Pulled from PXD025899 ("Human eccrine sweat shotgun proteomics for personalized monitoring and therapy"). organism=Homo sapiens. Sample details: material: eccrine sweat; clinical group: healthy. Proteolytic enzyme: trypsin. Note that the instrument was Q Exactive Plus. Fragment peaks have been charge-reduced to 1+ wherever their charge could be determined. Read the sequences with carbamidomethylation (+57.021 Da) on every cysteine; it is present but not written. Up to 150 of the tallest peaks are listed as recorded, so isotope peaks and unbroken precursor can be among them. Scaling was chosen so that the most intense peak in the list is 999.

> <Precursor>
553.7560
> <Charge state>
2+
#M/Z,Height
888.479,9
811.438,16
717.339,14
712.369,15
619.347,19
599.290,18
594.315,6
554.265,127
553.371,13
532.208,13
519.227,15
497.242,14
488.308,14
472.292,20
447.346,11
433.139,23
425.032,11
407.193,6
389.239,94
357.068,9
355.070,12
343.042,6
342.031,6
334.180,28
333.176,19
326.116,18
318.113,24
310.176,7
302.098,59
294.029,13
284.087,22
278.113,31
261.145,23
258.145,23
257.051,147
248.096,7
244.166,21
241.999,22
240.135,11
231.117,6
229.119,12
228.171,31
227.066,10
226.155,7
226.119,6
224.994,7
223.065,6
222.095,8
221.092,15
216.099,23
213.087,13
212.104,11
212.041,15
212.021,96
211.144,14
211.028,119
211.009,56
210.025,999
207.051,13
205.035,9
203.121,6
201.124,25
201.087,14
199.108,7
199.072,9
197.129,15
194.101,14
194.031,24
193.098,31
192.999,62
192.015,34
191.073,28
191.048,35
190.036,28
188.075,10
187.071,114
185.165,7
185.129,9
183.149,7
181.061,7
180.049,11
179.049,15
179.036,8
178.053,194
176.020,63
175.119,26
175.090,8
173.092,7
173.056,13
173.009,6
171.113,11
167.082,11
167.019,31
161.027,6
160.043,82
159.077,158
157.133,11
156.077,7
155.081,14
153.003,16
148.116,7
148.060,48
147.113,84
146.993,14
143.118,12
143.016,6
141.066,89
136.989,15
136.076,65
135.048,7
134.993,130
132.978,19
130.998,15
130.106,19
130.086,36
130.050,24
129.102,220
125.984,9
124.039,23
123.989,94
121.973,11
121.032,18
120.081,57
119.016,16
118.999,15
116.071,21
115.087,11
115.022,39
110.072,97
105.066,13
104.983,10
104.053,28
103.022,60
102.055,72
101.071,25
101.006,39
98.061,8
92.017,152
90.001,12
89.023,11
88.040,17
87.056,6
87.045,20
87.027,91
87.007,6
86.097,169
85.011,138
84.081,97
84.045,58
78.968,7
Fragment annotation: y1 +E at 148.060; y2 +L at 261.145; y3 +K at 389.239; y4 +V at 488.308; y5 +M at 619.347; y5 2+ at 310.176; b2 +GE at 187.071; b3 +D at 302.098; y1-H2O at 130.050; b3-H2O at 284.087; a2 at 159.077; Imm-E-H2O at 84.045; Imm-K-NH3 at 84.081; Imm-L/I at 86.097; Imm-D at 88.040; Imm-E at 102.055; Imm-M at 104.053; b2 isotope at 188.075
Candidate: GEDGEMVKLE [good]
Precursor error: +1.2 ppm
Share of listed intensity explained: 18%
Organism: Homo sapiens
Observed mass: 1105.497 Da